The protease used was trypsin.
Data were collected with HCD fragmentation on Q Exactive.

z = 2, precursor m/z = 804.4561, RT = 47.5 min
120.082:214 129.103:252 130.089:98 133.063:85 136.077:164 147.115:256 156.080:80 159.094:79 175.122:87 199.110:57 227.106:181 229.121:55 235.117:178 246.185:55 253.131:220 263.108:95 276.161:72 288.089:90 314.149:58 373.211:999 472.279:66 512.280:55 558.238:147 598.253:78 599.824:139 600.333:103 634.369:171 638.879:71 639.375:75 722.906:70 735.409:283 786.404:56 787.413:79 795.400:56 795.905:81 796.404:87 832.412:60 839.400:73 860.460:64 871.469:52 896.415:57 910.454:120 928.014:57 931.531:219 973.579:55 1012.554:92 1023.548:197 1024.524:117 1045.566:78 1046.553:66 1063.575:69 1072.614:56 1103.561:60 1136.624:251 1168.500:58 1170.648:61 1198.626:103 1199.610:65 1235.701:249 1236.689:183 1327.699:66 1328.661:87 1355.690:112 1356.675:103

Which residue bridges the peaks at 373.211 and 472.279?
A gap of 99.068 fits valine (V), residue mass 99.068.

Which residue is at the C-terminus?
Lysine (K).

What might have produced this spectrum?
{"YPAHEQIALLVPEK": "99%"}

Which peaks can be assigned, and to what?
y1-H2O 129.103 | y1-NH3 130.089 | immonium Y 136.077 | y1 147.115 | y2 276.161 | b3-H2O 314.149 | y3 373.211 | y4 472.279 | b9(2+) 512.280 | b5 598.253 | y11(2+) 638.879 | y13(2+) 722.906 | b7 839.400 | b8 910.454 | b9 1023.548 | b10 1136.624 | b11 1235.701

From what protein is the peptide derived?
Endoplasmic reticulum aminopeptidase 2 (ERAP2, Q6P179), residues 142 to 155.

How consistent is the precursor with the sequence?
The m/z should be 804.4432 in theory, so the error is +16.0 ppm.

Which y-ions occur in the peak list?
y1, y2, y3, y4, y11 and y13.